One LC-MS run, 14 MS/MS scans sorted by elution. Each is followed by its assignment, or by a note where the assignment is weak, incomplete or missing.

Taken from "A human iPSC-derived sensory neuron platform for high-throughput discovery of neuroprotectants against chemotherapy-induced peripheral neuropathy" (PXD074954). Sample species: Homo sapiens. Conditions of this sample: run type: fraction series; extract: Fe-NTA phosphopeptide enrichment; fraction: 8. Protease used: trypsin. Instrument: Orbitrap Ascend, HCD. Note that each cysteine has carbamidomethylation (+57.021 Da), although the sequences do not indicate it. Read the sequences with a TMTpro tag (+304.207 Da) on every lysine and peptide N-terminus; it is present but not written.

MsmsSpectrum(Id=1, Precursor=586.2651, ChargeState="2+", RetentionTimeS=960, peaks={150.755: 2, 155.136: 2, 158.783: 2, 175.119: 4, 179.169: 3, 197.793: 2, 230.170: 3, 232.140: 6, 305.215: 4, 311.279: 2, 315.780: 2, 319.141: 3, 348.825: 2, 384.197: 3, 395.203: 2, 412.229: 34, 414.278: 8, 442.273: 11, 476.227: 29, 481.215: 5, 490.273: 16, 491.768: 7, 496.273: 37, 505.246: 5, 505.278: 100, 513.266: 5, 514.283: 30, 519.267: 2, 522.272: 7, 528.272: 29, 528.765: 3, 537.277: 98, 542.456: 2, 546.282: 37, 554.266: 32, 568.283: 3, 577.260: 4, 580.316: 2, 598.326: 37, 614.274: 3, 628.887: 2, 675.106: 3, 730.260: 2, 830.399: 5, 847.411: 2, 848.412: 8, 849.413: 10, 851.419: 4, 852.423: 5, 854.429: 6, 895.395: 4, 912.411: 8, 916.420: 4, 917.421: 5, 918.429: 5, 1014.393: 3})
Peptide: HSS(ph)PM(ox)GR
Estimated probability: 85%
Alternatives: HS(ph)SPM(ox)GR (confidence 10%)
Localization is not certain.
Modified residues: phosphorylation on S3 and oxidation on M5
Formula: C38[13C]7H76N13[15N]2O17PS
Protein: CAP-Gly domain-containing linker protein 2 (CLIP2, Q9UDT6)
Assignments (first sequence): 175.119 y(1) | 232.140 y(2) | 305.215 whole tag | 412.229 y(4)-CH4SO | 414.278 a(1) | 442.273 b(1) | 476.227 y(4) | 537.277 precursor-H3PO4(2+) | 554.266 precursor-CH4SO(2+) | 577.260 precursor-H2O(2+) | 598.326 b(3)-H3PO4 | 730.260 y(6)

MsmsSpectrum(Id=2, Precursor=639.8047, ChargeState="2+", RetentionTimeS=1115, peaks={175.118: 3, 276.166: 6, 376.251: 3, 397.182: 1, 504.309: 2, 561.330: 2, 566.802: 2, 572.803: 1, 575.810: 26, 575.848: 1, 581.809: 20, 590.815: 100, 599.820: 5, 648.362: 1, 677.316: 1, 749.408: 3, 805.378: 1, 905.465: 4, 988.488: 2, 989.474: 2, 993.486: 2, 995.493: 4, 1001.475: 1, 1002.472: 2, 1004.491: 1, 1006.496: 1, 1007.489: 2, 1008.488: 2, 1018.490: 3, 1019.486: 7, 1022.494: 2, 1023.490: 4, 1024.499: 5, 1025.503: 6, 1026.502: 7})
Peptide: AQGSTSS(ph)TR
Estimated probability: 60%
Alternatives: AQGSTS(ph)STR (confidence 35%)
Localization is not certain.
Protein: Tyrosine-protein phosphatase non-receptor type substrate 1 (SIRPA, P78324)
Assignments (first sequence): 175.118 y(1) | 276.166 y(2) | 376.251 b(1) | 504.309 b(2) | 561.330 b(3) | 590.815 precursor-H3PO4(2+) | 648.362 b(4) | 677.316 y(7)-H3PO4 | 749.408 b(5) | 805.378 y(8)-H3PO4 | 905.465 b(7)-H3PO4

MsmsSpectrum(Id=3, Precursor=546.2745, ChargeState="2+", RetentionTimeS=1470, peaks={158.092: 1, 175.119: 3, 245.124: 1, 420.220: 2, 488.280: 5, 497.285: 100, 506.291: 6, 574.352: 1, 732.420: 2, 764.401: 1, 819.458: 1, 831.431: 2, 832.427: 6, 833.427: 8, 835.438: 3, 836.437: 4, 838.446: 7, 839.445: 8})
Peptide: T(ph)VSSASR
Estimated probability: 90%
Alternatives: TVS(ph)SASR (confidence 10%)
Localization is not certain.
Modified residues: phosphorylation on T1
Formula: C35[13C]7H76N11[15N]2O18P
Protein: Electrogenic sodium bicarbonate cotransporter 1 (SLC4A4, Q9Y6R1)
Assignments (first sequence): 158.092 y(1)-NH3 | 175.119 y(1) | 245.124 y(2)-NH3 | 420.220 y(4) | 497.285 precursor-H3PO4(2+) | 574.352 b(3)-H3PO4 | 732.420 b(5)-H3PO4 | 819.458 b(6)-H3PO4

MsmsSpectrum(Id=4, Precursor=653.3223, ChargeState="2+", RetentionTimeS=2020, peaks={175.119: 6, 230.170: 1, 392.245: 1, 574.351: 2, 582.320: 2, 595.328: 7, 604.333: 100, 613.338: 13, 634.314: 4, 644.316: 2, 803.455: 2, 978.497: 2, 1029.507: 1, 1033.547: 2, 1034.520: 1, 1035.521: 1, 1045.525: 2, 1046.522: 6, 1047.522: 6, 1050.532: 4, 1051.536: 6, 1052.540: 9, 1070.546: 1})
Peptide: SLS(ph)GTATER
Estimated probability: 95%
Modified residues: phosphorylation on S3
Formula: C44[13C]7H90N13[15N]2O22P
Protein: Bridge-like lipid transfer protein family member 1 (BLTP1, Q2LD37)
Assignments: 175.119 y(1) | 392.245 b(1) | 574.351 b(3)-H3PO4 | 604.333 precursor-H3PO4(2+) | 634.314 y(6) | 644.316 precursor-H2O(2+) | 803.455 b(6)-H3PO4 | 1033.547 b(8)-H3PO4

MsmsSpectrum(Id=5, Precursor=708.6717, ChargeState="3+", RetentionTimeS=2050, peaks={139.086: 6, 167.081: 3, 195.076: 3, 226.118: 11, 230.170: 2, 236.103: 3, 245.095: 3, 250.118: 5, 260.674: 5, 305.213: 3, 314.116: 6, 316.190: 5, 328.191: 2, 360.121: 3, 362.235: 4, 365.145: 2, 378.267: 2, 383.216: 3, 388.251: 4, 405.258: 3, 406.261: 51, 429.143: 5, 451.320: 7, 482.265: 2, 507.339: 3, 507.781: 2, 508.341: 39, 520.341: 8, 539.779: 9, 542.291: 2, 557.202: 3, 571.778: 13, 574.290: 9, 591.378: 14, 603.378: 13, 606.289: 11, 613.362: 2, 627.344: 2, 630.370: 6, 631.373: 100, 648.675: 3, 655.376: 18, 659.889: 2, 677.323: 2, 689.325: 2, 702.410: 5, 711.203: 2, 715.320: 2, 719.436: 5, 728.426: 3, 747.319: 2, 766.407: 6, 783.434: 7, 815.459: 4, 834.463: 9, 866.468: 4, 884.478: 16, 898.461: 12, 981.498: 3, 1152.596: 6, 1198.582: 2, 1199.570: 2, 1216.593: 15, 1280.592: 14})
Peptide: TPQPSS(ph)PM(ox)DQM(ox)GK
Estimated probability: 99%
Modified residues: phosphorylation on S6, oxidation on M8 and oxidation on M11
Formula: C73[13C]14H145N18[15N]4O32PS2
Protein: AT-rich interactive domain-containing protein 1A (ARID1A, O14497)
Assignments: 226.118 int PQ | 245.095 int PM(ox) | 305.213 whole tag | 328.191 y(3)(2+) | 360.121 int PM(ox)D | 378.267 a(1) | 406.261 b(1) | 451.320 y(1) | 508.341 y(2) | 539.779 y(7)-CH4SO(2+) | 571.778 y(7)(2+) | 591.378 y(3)-CH4SO | 603.378 a(3) | 606.289 y(8)-H3PO4(2+) | 613.362 b(3)-H2O | 631.373 b(3) | 655.376 y(3) | 711.203 int PSS(ph)PM(ox)D | 715.320 y(10)-CH4SO(2+) | 719.436 y(4)-CH4SO | 728.426 b(4) | 747.319 y(10)(2+) | 766.407 y(4)-NH3 | 783.434 y(4) | 815.459 b(5) | 834.463 y(5)-CH4SO | 884.478 b(6)-H3PO4 | 898.461 y(5) | 981.498 y(6)-CH4SO

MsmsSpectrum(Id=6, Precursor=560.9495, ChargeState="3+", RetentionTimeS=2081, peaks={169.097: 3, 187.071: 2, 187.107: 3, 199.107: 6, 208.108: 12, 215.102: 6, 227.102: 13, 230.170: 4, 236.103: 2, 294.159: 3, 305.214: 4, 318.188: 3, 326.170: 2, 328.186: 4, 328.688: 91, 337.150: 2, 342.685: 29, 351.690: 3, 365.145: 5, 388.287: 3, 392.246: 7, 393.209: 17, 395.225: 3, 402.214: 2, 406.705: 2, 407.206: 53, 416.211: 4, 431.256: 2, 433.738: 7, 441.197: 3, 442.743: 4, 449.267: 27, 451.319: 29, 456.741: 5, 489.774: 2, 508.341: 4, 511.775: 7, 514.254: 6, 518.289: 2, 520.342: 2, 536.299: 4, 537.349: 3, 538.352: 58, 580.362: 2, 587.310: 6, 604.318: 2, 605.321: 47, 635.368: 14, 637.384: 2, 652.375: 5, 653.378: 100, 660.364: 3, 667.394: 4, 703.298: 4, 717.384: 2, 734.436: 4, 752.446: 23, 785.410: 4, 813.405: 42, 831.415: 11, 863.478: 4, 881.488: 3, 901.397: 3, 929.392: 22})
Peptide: SGSS(ph)PEVDSK
Estimated probability: 98%
Modified residues: phosphorylation on S4
Formula: C55[13C]14H116N13[15N]4O28P
Protein: Serine/arginine repetitive matrix protein 2 (SRRM2, Q9UQ35)
Assignments: 187.107 int VD-CO | 199.107 int PE-CO | 215.102 int VD | 227.102 int PE | 305.214 whole tag | 318.188 y(3)-H2O(2+) | 326.170 int PEV | 392.246 b(1) | 431.256 b(2)-H2O | 441.197 int PEVD | 449.267 b(2) | 451.319 y(1) | 489.774 y(6)(2+) | 518.289 b(3)-H2O | 520.342 y(2)-H2O | 536.299 b(3) | 538.352 y(2) | 605.321 b(4)-H3PO4 | 635.368 y(3)-H2O | 653.378 y(3) | 703.298 b(4) | 734.436 y(4)-H2O | 752.446 y(4) | 831.415 b(6)-H3PO4 | 863.478 y(5)-H2O | 881.488 y(5) | 901.397 a(6) | 929.392 b(6)

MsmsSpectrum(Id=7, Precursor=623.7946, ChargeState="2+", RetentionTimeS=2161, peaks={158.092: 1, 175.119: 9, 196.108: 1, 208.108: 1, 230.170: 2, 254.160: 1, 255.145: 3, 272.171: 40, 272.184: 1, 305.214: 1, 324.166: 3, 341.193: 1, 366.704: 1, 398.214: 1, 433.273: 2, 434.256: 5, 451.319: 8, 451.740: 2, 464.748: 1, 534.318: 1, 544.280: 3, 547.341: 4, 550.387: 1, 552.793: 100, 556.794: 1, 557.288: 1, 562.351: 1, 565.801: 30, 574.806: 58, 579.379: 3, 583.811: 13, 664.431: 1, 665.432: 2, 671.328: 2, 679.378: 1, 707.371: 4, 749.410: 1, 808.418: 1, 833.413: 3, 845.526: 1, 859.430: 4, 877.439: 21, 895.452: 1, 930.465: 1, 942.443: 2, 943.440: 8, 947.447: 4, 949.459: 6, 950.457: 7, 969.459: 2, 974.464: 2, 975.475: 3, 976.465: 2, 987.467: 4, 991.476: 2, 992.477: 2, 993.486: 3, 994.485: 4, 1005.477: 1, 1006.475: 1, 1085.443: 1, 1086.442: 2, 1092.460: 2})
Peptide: ELCTS(ph)PR
Estimated probability: 99%
Modified residues: phosphorylation on S5
Formula: C42[13C]7H85N12[15N]2O19PS
Protein: Cerebellar degeneration-related protein 2-like (CDR2L, Q86X02)
Assignments: 158.092 y(1)-NH3 | 175.119 y(1) | 254.160 y(2)-H2O | 255.145 y(2)-NH3 | 272.171 y(2) | 305.214 whole tag | 341.193 y(3)-H3PO4 | 434.256 b(1) | 547.341 b(2) | 574.806 precursor-H3PO4(2+) | 679.378 a(3) | 707.371 b(3) | 808.418 b(4) | 877.439 b(5)-H3PO4

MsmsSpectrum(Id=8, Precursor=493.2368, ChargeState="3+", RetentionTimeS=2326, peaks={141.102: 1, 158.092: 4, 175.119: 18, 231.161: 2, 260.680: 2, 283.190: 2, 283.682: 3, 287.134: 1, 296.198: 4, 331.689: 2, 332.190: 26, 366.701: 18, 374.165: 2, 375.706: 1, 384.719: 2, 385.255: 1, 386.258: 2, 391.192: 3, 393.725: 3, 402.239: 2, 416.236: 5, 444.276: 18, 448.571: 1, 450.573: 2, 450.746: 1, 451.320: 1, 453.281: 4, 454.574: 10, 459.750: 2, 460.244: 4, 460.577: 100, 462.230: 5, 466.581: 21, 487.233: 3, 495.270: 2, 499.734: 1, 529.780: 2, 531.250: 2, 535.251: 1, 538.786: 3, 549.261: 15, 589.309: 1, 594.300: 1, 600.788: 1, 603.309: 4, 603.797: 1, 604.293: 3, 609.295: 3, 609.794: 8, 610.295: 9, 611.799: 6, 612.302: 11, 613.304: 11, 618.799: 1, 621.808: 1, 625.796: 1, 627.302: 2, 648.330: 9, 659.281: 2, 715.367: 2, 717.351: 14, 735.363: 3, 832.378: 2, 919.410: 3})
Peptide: RSDS(ph)VSASER
Estimated probability: 98%
Modified residues: phosphorylation on S4
Formula: C49[13C]7H98N17[15N]2O25P
Protein: 17S U2 SnRNP complex component HTATSF1 (HTATSF1, O43719)
Assignments: 158.092 y(1)-NH3 | 175.119 y(1) | 231.161 b(1)(2+) | 287.134 y(2)-NH3 | 332.190 b(3)(2+) | 366.701 b(4)-H3PO4(2+) | 374.165 y(3)-NH3 | 391.192 y(3) | 416.236 b(5)-H3PO4(2+) | 459.750 b(6)-H3PO4(2+) | 460.577 precursor-H3PO4(3+) | 462.230 y(4) | 487.233 precursor-H2O(3+) | 495.270 b(7)-H3PO4(2+) | 499.734 b(6)-H2O(2+) | 531.250 y(5)-H2O | 535.251 b(7)-H2O(2+) | 538.786 b(8)-H3PO4(2+) | 549.261 y(5) | 603.309 b(9)-H3PO4(2+) | 648.330 y(6) | 717.351 y(7)-H3PO4 | 832.378 y(8)-H3PO4 | 919.410 y(9)-H3PO4

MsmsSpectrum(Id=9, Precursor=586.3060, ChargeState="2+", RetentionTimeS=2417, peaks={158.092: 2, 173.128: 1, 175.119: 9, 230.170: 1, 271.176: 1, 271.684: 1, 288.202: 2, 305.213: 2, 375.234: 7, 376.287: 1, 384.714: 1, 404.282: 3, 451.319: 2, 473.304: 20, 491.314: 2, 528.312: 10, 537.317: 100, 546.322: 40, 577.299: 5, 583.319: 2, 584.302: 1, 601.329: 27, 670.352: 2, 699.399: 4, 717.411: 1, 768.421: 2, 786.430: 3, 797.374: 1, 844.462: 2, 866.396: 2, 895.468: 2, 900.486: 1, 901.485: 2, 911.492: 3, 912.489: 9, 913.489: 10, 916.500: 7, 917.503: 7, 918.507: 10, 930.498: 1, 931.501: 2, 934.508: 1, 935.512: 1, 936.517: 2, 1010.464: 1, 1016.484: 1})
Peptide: VS(ph)PESIR
Estimated probability: 99%
Modified residues: phosphorylation on S2
Formula: C41[13C]7H84N11[15N]2O18P
Protein: Protein turtle homolog B (IGSF9B, Q9UPX0)
Assignments: 158.092 y(1)-NH3 | 175.119 y(1) | 271.176 y(2)-NH3 | 288.202 y(2) | 305.213 whole tag | 375.234 y(3) | 376.287 a(1) | 404.282 b(1) | 473.304 b(2)-H3PO4 | 537.317 precursor-H3PO4(2+) | 577.299 precursor-H2O(2+) | 583.319 y(5)-H2O | 584.302 y(5)-NH3 | 601.329 y(5) | 670.352 y(6)-H3PO4 | 699.399 b(4)-H3PO4 | 786.430 b(5)-H3PO4 | 797.374 b(4) | 866.396 b(5)-H2O

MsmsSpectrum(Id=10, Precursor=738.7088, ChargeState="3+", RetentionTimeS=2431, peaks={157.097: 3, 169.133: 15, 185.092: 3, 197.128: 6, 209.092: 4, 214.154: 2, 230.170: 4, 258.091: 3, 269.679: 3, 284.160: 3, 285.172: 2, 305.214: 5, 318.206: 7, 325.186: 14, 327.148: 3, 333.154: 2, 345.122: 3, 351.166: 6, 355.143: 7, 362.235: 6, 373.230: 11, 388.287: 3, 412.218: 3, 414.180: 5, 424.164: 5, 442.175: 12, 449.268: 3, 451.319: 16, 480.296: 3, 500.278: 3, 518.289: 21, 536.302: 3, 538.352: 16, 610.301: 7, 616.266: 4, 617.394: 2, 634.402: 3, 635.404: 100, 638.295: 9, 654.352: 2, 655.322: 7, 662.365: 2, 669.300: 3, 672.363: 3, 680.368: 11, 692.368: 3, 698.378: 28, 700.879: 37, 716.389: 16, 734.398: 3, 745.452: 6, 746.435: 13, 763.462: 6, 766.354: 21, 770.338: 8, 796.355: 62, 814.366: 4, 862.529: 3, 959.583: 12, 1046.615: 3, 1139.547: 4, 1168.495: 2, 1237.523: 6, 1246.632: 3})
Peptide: GSS(ph)PTPPCSPVQPSK
Estimated probability: 98%
Modified residues: phosphorylation on S3
Formula: C80[13C]14H155N20[15N]4O32PS
Protein: Double-stranded RNA-binding protein Staufen homolog 2 (STAU2, Q9NUL3)
Assignments: 157.097 int SP-CO | 169.133 int PV-CO | 185.092 int SP | 197.128 int PV | 258.091 int PC | 269.679 y(2)(2+) | 284.160 int SPV | 305.214 whole tag | 318.206 y(3)(2+) | 325.186 int PVQ | 345.122 int PCS | 355.143 int PPC | 362.235 b(1) | 373.230 y(4)-H2O(2+) | 412.218 int SPVQ | 442.175 int PPCS | 449.268 b(2) | 451.319 y(1) | 480.296 y(6)(2+) | 518.289 b(3)-H3PO4 | 538.352 y(2) | 616.266 b(3) | 617.394 y(3)-H2O | 635.404 y(3) | 638.295 int PPCSPV | 669.300 int PCSPVQ | 692.368 y(10)-NH3(2+) | 700.879 y(10)(2+) | 716.389 b(5)-H3PO4 | 745.452 y(4)-H2O | 746.435 y(4)-NH3 | 763.462 y(4) | 796.355 b(5)-H2O | 814.366 b(5) | 862.529 y(5) | 959.583 y(6) | 1046.615 y(7) | 1168.495 b(8) | 1237.523 b(9)-H2O

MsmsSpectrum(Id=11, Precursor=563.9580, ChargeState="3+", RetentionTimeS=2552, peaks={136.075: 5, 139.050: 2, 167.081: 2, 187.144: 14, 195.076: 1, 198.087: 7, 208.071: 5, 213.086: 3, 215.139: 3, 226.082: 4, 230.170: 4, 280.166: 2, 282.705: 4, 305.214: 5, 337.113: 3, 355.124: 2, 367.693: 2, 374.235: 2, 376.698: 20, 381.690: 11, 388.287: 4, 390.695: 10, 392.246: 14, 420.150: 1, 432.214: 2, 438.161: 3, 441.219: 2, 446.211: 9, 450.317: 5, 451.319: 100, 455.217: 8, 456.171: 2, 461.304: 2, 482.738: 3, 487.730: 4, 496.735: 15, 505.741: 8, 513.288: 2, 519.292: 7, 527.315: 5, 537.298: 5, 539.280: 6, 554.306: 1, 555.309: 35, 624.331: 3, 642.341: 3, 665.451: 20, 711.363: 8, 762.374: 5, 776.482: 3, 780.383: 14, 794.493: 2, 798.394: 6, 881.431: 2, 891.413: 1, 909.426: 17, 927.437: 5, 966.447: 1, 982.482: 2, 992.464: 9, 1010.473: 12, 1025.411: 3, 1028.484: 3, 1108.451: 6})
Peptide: SYSS(ph)SETLK
Estimated probability: 80%
Alternatives: SYSSS(ph)ETLK (confidence 15%)
Localization is not certain.
Assignments (first sequence): 136.075 immonium Y | 187.144 int TL-CO | 215.139 int TL | 282.705 y(2)(2+) | 305.214 whole tag | 392.246 b(1) | 451.319 y(1) | 519.292 y(7)-H3PO4(2+) | 527.315 a(2) | 537.298 b(2)-H2O | 555.309 b(2) | 624.331 b(3)-H2O | 642.341 b(3) | 665.451 y(3) | 711.363 b(4)-H3PO4 | 776.482 y(4)-H2O | 794.493 y(4) | 798.394 b(5)-H3PO4 | 927.437 b(6)-H3PO4 | 1025.411 b(6) | 1028.484 b(7)-H3PO4 | 1108.451 b(7)-H2O

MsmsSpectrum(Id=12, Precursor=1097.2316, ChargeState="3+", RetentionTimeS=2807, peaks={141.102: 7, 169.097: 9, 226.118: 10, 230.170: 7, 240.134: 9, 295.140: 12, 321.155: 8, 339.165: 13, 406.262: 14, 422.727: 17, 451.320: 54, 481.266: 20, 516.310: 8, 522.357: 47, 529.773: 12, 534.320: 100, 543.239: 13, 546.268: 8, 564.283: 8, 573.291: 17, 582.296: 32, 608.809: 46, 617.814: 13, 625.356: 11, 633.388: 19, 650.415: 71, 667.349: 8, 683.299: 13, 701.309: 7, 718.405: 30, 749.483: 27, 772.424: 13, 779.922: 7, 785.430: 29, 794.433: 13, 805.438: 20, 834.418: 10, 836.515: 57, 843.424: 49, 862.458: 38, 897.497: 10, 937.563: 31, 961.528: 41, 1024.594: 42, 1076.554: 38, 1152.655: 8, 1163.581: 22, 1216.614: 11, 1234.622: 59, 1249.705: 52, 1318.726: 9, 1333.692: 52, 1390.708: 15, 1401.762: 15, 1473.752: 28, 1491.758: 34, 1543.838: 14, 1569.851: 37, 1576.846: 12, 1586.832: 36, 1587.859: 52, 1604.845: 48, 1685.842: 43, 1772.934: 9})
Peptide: TQPSSGVDSAVGTLPATS(ph)PQSTSVQAK
Estimated probability: 95%
Modified residues: phosphorylation on S18
Formula: C124[13C]14H232N33[15N]4O52P
Protein: Treacle protein (TCOF1, Q13428)
Assignments: 141.102 int PA-CO | 169.097 int PA | 226.118 int QP | 406.262 b(1) | 451.320 y(1) | 516.310 b(2)-H2O | 522.357 y(2) | 534.320 b(2) | 543.239 int PSSGVD | 625.356 y(9)(2+) | 633.388 y(3)-NH3 | 650.415 y(3) | 718.405 b(4) | 749.483 y(4) | 794.433 y(13)-H3PO4(2+) | 805.438 b(5) | 834.418 y(13)-H2O(2+) | 836.515 y(5) | 843.424 y(13)(2+) | 862.458 b(6) | 937.563 y(6) | 961.528 b(7) | 1024.594 y(7) | 1076.554 b(8) | 1152.655 y(8) | 1163.581 b(9) | 1216.614 b(10)-H2O | 1234.622 b(10) | 1249.705 y(9) | 1318.726 y(10)-H3PO4 | 1333.692 b(11) | 1390.708 b(12) | 1473.752 b(13)-H2O | 1491.758 b(13) | 1576.846 a(14) | 1586.832 b(14)-H2O | 1587.859 y(13)-H3PO4 | 1604.845 b(14) | 1685.842 y(13) | 1772.934 b(16)

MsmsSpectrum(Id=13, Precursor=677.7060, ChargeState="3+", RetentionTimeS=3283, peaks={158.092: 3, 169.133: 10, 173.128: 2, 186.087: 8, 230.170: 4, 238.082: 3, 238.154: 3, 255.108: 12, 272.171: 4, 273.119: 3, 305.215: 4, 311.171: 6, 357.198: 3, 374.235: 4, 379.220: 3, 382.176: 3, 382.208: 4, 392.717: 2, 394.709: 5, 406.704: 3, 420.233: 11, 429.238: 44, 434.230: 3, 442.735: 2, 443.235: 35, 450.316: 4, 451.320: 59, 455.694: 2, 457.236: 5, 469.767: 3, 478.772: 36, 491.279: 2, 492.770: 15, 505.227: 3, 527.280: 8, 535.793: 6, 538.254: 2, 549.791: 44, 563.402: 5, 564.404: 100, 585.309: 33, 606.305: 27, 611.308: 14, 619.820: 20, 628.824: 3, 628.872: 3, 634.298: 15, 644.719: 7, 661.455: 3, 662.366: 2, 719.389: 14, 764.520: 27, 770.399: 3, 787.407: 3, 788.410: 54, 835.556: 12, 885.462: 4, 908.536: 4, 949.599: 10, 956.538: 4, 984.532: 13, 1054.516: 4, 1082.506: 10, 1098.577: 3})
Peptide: DADLS(ph)PVNASIIK
Estimated probability: 99%
Modified residues: phosphorylation on S5
Formula: C74[13C]14H150N17[15N]4O30P
Protein: Multiple PDZ domain protein (MPDZ, O75970)
Assignments: 158.092 int NA-CO | 186.087 int NA | 255.108 int NAS-H2O | 273.119 int NAS | 305.215 whole tag | 311.171 int PVN | 382.208 int PVNA | 451.320 y(1) | 491.279 b(2) | 564.404 y(2) | 606.305 b(3) | 719.389 b(4) | 764.520 y(4) | 788.410 b(5)-H3PO4 | 835.556 y(5) | 885.462 b(6)-H3PO4 | 949.599 y(6) | 984.532 b(7)-H3PO4 | 1054.516 a(7) | 1082.506 b(7) | 1098.577 b(8)-H3PO4

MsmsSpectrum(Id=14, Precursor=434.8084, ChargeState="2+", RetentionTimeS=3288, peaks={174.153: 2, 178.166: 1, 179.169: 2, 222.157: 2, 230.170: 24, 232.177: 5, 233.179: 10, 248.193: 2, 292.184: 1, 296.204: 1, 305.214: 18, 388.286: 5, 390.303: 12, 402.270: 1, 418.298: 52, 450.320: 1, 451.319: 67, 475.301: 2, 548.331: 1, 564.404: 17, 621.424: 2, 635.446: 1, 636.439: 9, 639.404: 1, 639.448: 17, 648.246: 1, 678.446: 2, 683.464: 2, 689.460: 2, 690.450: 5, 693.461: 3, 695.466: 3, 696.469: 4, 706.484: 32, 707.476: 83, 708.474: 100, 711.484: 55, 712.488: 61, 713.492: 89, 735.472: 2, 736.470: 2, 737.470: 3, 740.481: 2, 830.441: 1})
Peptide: unknown